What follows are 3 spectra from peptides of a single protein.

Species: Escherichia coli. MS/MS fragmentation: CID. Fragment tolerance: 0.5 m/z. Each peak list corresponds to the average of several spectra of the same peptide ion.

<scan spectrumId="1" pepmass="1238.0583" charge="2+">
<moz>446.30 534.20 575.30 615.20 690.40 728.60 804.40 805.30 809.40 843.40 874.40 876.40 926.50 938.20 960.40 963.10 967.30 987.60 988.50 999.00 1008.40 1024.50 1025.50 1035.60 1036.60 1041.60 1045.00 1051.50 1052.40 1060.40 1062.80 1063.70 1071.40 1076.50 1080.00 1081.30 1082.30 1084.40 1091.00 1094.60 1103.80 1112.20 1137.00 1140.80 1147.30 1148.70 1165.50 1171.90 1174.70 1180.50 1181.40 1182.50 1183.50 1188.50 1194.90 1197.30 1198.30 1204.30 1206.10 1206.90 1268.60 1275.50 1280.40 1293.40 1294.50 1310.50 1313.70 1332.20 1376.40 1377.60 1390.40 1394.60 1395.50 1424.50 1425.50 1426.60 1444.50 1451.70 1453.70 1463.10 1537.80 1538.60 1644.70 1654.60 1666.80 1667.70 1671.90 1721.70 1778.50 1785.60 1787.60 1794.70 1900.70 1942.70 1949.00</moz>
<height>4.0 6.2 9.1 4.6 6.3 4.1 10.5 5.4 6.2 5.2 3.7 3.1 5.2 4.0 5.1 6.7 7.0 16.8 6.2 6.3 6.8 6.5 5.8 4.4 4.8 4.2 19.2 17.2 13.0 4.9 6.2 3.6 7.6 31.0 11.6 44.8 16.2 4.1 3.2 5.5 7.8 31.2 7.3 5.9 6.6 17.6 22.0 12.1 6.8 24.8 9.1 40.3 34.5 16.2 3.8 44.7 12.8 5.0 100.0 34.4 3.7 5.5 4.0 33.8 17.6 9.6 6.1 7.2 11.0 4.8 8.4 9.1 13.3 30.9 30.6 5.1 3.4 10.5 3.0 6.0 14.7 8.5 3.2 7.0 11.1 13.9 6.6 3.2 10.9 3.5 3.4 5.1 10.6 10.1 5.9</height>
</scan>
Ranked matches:
1) DHAPLM(ox)QEINQTGGYNDEIEGK | very strong
Fragment ions: 1081.30: y10 | 1182.50: y11 | 1183.50: y11 iso1 | 1293.40: b11 | 1112.20: y20++ | 1076.50: y19++ | 1424.50: y13 | 1425.50: y13 iso1 | 1180.50: y21++ | 1165.50: b10 | 1148.70: b10-NH3 | 1294.50: b11 iso1 | 1051.50: b9 | 1082.30: y10 iso1 | 1537.80: y14 | 1667.70: y15 iso1 | 1052.40: b9 iso1 | 1666.80: y15 | 1376.40: b12-H2O | 1900.70: b17 | 1451.70: b13 | 804.40: y7 | 1310.50: y12 | 575.30: y5 | 1394.60: b12 | 1654.60: b15-NH3 | 967.30: y8 | 1671.90: b15 | 1024.50: y9 | 690.40: y6 | 534.20: b5 | 809.40: b7 | 1275.50: b11-H2O | 805.30: y7 iso1 | 1794.70: y16 | 938.20: b8 | 446.30: y4 | 1785.60: b16

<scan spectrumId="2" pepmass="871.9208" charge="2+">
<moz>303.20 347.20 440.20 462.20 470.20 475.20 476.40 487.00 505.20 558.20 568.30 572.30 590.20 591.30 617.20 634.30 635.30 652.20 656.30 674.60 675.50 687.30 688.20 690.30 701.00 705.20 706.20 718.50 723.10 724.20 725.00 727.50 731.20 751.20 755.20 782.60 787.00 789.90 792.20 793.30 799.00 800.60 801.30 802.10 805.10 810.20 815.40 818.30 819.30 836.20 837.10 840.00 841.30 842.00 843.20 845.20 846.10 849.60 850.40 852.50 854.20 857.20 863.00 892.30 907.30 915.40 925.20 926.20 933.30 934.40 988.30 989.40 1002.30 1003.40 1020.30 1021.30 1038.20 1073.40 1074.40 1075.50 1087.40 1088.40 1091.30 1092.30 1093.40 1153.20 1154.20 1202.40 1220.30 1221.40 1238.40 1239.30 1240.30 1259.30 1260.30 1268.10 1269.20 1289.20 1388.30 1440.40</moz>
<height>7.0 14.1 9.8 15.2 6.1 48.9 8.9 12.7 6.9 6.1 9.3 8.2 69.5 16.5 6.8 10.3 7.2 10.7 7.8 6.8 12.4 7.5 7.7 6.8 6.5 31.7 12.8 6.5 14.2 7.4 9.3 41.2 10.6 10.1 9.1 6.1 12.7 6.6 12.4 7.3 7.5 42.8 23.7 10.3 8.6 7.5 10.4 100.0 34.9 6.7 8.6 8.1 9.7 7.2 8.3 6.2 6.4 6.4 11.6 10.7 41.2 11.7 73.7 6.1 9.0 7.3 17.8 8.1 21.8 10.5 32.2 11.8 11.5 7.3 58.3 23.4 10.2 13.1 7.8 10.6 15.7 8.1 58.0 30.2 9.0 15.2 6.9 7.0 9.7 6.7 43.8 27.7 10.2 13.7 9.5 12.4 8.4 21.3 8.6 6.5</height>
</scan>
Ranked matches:
1) AAFSQFASDLDDATRK | very strong
Fragment ions: 818.30: y7 | 863.00: precursor-H2O++ | 590.20: y5 | 1020.30: y9 | 1091.30: y10 | 475.20: y4 | 1238.40: y11 | 800.60: y14++ | 727.50: y13++ | 819.30: y7 iso1 | 705.20: y6 | 1092.30: y10 iso1 | 1239.30: y11 iso1 | 933.30: y8 | 925.20: b9 | 591.30: y5 iso1 | 1153.20: b11 | 723.10: b7 | 487.00: b5-H2O | 792.20: b8-H2O | 1002.30: y9-H2O | 652.20: b6 | 934.40: y8 iso1 | 1038.20: b10 | 907.30: b9-H2O | 476.40: y4 iso1 | 926.20: b9 iso1 | 688.20: y6-NH3 | 687.30: y6-H2O | 810.20: b8 | 724.20: b7 iso1 | 1003.40: y9-H2O iso1 | 915.40: y8-H2O | 303.20: y2 | 1154.20: b11 iso1 | 505.20: b5 | 674.60: y12-H2O++ | 836.20: y15++ | 1440.40: b14

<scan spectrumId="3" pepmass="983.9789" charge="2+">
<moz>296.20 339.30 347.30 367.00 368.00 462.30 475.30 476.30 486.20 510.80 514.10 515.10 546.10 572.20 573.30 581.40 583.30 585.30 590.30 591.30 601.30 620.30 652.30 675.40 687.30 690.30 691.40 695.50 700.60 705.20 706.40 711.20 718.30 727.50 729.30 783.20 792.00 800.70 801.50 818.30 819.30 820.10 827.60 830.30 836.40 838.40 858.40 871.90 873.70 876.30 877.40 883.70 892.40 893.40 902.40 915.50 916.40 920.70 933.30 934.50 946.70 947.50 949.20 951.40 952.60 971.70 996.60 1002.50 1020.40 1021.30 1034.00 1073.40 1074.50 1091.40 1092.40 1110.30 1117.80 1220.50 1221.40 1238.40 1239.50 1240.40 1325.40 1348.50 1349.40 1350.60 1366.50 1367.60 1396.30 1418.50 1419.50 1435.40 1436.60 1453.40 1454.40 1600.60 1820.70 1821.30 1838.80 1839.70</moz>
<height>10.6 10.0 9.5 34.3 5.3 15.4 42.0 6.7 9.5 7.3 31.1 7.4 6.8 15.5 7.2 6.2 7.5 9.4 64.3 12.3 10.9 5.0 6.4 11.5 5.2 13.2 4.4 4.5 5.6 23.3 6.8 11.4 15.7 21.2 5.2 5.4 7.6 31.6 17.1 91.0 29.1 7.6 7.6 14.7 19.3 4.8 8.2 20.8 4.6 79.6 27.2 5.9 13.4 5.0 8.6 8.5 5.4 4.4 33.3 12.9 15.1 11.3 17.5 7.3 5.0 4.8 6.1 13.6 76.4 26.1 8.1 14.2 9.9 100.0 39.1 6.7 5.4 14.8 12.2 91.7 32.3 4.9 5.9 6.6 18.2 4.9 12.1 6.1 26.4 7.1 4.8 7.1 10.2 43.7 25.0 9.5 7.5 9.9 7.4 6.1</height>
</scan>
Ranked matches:
1) E(pyro)LAAFSQFASDLDDATRK | very strong
Fragment ions: 1091.40: y10 | 1238.40: y11 | 818.30: y7 | 876.30: b8 | 1020.40: y9 | 590.30: y5 | 1453.40: y13 | 475.30: y4 | 1092.40: y10 iso1 | 367.00: b4 | 933.30: y8 | 1239.50: y11 iso1 | 800.70: y14++ | 514.10: b5 | 819.30: y7 iso1 | 877.40: b8 iso1 | 1021.30: y9 iso1 | 1454.40: y13 iso1 | 705.20: y6 | 727.50: y13++ | 871.90: y16++ | 836.40: y15++ | 718.30: y13-H2O++ | 572.20: y5-H2O | 1220.50: y11-H2O | 1073.40: y10-H2O | 591.30: y5 iso1 | 1366.50: y12 | 711.20: b7-H2O | 601.30: b6 | 296.20: b3 | 1436.60: y13-NH3 | 1074.50: y10-H2O iso1 | 1600.60: y14 | 486.20: a5 | 858.40: b8-H2O | 1820.70: b17 | 583.30: b6-H2O | 515.10: b5 iso1 | 1838.80: y17-NH3 | 510.80: y9++ | 573.30: y5-H2O iso1 | 546.10: y10++ | 476.30: y4 iso1 | 1348.50: y12-H2O | 1367.60: y12 iso1 | 1839.70: y17-NH3 iso1 | 368.00: b4 iso1 | 729.30: b7 | 687.30: y6-H2O

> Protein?
ATP synthase subunit alpha (atpA, P0ABB0).

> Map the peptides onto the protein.
ELAAFSQFASDLDDATRK (402-419), AAFSQFASDLDDATRK (404-419), DHAPLMQEINQTGGYNDEIEGK (478-499).

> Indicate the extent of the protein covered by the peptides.
Coverage by residue: 40 of 513 (8%).